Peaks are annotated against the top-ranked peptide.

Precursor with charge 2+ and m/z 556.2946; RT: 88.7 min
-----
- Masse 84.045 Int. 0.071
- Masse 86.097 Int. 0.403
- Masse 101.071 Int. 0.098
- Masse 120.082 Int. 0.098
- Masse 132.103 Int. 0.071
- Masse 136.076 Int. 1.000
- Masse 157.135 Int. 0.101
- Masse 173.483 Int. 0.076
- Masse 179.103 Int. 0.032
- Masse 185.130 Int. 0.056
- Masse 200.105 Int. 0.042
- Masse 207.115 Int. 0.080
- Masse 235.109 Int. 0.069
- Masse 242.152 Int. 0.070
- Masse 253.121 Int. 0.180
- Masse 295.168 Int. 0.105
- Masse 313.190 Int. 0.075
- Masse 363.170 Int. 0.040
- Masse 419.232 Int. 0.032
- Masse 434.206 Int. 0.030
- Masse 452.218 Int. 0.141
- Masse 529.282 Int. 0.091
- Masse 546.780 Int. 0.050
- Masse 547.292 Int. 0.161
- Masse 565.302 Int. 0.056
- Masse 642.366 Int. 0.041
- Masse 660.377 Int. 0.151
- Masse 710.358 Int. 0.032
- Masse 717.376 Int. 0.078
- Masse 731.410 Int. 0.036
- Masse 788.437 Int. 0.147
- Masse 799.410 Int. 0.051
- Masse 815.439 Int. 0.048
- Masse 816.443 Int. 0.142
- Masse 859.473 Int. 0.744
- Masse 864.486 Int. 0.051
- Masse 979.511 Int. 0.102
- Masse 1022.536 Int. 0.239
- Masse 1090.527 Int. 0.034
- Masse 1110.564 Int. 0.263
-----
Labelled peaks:
253.12 y2
452.22 y4
565.30 y5
799.41 y7
185.13 b2
313.19 b3
547.29 b5
660.38 b6
788.44 b7
859.47 b8
1022.54 b9
235.11 y2-H2O
434.21 y4-H2O
529.28 b5-H2O
642.37 b6-H2O
157.14 a2
200.11 int(QA)
242.15 int(LQ)
363.17 int(QSF)
84.05 Imm-Q-NH3
86.10 Imm-L/I
101.07 Imm-Q
120.08 Imm-F
136.08 Imm-Y
Proposed sequence: ALQSFIQAYA
Probability correct: 99%
Molecular formula: C52H78N12O15 | Calculated monoisotopic mass: 1110.5710 Da | Precursor error: +3.3 ppm | Neutral mass: 1110.575 Da

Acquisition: Organism of origin: Homo sapiens. Sample conditions: run type: fraction series; strain: SK-N-MC expressing HLA-A*02:01; material: cells; health: Ewing sarcoma; treatment: untreated; extract: HLA class I peptides (bb7.2 immunoprecipitation); fraction: 7. The peptides were analyzed without enzymatic digestion. The data come from Orbitrap Fusion.